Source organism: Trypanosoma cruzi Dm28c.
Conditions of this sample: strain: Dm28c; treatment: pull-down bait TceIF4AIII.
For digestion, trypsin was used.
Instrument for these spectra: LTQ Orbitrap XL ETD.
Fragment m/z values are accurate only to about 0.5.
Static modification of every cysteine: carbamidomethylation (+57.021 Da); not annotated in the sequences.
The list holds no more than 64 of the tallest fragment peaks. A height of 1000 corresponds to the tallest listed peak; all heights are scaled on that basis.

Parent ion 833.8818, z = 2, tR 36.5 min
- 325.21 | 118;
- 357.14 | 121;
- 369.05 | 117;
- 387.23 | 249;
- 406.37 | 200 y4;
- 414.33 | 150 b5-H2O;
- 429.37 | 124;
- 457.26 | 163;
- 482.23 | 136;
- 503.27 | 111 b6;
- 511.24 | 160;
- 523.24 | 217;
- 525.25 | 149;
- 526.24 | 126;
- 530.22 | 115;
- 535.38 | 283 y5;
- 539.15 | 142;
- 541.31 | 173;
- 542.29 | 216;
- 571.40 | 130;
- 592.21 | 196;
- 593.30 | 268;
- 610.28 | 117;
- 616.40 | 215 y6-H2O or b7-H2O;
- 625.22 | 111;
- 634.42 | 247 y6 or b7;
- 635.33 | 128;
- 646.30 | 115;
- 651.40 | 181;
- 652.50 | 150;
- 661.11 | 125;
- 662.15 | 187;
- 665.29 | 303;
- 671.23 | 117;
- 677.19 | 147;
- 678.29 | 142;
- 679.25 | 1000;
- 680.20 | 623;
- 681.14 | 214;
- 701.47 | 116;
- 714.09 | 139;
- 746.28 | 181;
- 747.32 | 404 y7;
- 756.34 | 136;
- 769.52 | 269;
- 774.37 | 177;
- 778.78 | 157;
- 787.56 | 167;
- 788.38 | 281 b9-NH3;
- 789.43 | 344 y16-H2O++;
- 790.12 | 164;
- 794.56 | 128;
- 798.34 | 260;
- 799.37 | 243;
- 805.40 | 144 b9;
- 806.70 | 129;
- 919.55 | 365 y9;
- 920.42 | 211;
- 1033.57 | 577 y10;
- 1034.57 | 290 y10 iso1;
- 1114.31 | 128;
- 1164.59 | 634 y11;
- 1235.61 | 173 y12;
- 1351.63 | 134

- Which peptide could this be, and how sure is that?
  ATGSDAMNGDLVETTGK
Est. probability: 99%

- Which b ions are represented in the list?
  b6 and b9.

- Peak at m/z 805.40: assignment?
  The peak at m/z 805.40 is assigned to b9, which represents the first 9 residues (ATGSDAMNG), charge 1+.

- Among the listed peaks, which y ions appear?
  y4, y5, y7, y9, y10, y11 and y12.